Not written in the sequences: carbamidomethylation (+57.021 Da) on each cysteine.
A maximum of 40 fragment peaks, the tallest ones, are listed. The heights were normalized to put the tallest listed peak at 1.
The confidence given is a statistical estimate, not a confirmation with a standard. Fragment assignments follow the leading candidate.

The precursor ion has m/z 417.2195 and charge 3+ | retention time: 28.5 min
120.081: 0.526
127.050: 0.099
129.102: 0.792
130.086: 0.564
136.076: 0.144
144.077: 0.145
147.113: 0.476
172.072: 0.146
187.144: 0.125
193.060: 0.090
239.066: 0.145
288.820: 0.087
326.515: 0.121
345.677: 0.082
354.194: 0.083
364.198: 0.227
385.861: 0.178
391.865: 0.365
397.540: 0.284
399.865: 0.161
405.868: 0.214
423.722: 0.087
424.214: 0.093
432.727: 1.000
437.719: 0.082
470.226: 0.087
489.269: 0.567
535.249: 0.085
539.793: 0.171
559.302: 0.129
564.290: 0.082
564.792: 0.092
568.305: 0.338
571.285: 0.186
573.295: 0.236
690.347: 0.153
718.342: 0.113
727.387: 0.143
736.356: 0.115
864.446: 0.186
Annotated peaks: 147.113 (y_1 +K) | 571.285 (y_5) | 727.387 (y_6 +R) | 364.198 (y_6++) | 864.446 (y_7 +H) | 432.727 (y_7++) | 489.269 (y_8++ +L) | 326.515 (y_8+++) | 539.793 (y_9++ +T) | 568.305 (y_10++ +G) | 172.072 (b_2 +NG) | 129.102 (y_1-H2O) | 130.086 (y_1-NH3) | 424.214 (y_7-NH3++) | 559.302 (y_10-H2O++) | 470.226 (b_9-NH3++) | 144.077 (a_2) | 120.081 (immonium F) | 136.076 (immonium Y)
Putative peptide: NGTLHRYGGFK (confidence 99%)
Modified residues: none | Elemental formula: C56H84N18O15 | Error: +0.3 ppm | Cleavages seen: 7 of 10 | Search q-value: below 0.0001 | Measured neutral mass: 1248.637 Da | Residues the ladder does not order: Y7-F10

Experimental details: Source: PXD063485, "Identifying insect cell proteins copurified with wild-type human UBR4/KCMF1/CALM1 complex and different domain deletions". The specimen is from Trichoplusia ni. Peptides were generated by digestion with trypsin. Acquired on Orbitrap Exploris 480 with HCD.